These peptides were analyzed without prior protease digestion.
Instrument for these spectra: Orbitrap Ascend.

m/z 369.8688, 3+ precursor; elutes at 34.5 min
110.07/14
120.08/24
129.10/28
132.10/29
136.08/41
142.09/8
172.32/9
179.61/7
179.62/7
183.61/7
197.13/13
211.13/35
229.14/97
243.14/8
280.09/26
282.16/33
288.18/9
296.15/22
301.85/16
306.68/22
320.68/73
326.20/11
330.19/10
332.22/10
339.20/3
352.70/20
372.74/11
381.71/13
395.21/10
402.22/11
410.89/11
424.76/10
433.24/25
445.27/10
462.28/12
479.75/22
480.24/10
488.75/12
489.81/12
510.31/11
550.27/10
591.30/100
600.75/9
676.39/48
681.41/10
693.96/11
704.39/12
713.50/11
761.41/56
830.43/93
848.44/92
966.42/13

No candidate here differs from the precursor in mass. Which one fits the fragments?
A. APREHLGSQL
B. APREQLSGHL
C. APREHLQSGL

Answer: A
Matched b and y ions by option: 8 for A, 2 for B and 6 for C.

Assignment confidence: secure
Fragment assignments:
110.07  imm H
132.10  y1
243.14  y2-NH3
296.15  b5^2
352.70  b6^2
479.75  b9-H2O^2
480.24  b9-NH3^2
488.75  b9^2
591.30  b5
676.39  a6
704.39  b6
761.41  b7
830.43  b8-H2O
848.44  b8